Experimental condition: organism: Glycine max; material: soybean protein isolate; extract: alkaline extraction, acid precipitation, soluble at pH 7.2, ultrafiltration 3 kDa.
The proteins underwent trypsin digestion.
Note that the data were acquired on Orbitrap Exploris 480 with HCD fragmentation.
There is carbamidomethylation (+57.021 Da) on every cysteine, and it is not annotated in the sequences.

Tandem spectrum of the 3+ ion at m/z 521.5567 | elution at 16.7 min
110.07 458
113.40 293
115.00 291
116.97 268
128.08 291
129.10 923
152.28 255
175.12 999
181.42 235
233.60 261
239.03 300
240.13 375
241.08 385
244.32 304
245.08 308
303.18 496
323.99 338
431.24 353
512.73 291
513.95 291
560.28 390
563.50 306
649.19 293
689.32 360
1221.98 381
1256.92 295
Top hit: KQEEDEDEEQQR, 90%
Mods: none; Elemental formula: C60H95N19O30; Error: -0.6 ppm; Matched intensity: 31%; Bond coverage: 5 of 11; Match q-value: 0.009
Fragment ions: 175.12: y(1); 240.13: b(2)-NH3; 303.18: y(2); 431.24: y(3); 560.28: y(4); 689.32: y(5)